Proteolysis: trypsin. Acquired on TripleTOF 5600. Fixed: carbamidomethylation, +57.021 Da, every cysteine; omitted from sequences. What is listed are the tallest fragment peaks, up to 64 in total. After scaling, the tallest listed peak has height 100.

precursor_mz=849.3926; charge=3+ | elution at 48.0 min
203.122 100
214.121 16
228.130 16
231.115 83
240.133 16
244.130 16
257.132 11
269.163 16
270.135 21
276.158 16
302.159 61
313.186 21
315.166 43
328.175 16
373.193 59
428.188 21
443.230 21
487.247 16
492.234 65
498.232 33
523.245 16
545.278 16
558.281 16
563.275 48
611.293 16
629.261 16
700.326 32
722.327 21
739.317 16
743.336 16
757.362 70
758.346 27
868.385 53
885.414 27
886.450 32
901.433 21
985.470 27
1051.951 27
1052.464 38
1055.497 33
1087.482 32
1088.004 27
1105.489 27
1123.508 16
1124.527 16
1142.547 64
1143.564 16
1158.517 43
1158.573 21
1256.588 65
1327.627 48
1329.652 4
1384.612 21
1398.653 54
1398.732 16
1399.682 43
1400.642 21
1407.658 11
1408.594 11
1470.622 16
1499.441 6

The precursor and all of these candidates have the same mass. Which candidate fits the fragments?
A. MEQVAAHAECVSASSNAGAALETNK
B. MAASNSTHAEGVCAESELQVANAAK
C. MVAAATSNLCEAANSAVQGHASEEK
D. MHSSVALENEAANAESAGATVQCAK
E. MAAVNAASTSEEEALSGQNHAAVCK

Selected: C, MVAAATSNLCEAANSAVQGHASEEK.

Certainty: 85%
Alternatives: MVAAATSNLCEAANASVQGHASEEK - 15%
Identified fragments (first sequence): 276.158 = y2, 492.234 = y4, 563.275 = y5, 700.326 = y6, 757.362 = y7, 885.414 = y8, 1055.497 = y10, 1142.547 = y11, 1256.588 = y12, 1327.627 = y13, 1398.653 = y14, 1087.482 = y21^2, 1158.517 = y23^2, 231.115 = b2, 302.159 = b3, 373.193 = b4, 545.278 = b6, 868.385 = y8-NH3, 1124.527 = y11-H2O, 203.122 = a2, 214.121 = internal AAA, 244.130 = internal AAT, 313.186 = internal VAAA, 315.166 = internal SNL